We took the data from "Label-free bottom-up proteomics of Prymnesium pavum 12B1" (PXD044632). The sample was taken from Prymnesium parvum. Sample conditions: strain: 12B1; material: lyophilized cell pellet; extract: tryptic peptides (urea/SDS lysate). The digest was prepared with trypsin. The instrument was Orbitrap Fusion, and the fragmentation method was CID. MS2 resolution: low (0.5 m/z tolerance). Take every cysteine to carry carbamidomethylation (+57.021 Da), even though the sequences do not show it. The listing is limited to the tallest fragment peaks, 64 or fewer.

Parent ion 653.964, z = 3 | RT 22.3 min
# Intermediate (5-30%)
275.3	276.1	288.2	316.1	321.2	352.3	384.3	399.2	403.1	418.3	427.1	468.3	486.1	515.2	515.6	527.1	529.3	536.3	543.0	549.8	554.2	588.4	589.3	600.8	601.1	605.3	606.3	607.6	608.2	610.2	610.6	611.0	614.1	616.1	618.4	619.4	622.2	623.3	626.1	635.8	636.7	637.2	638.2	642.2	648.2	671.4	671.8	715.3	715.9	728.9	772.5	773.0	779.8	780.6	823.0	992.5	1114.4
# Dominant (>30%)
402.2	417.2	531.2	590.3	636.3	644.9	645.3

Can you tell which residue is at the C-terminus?
Lysine, i.e. K.

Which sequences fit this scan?
[+42.0106]-SDATSDKRPAEGGDEPSAK
Conf.: near certain

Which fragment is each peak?
402.2 → y4
531.2 → y5 +E
529.3 → y11^2
607.6 → y12^2 +R
671.4 → y13^2 +K
728.9 → y14^2 +D
772.5 → y15^2 +S
823.0 → y16^2 +T
316.1 → b3 +[+42.0106]-SDA
417.2 → b4 +T
536.3 → b10^2
600.8 → b11^2 +E
715.3 → b14^2 +GGD
779.8 → b15^2 +E
648.2 → precursor-18^3
403.1 → y4 iso1
418.3 → b4 iso1

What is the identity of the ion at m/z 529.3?
The signal at m/z 529.3 corresponds to y11^2, namely the last 11 residues (PAEGGDEPSAK), charge 2+.

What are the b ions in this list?
b3, b4, b10, b11, b14 and b15.

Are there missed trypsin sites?
n = 1; after K7.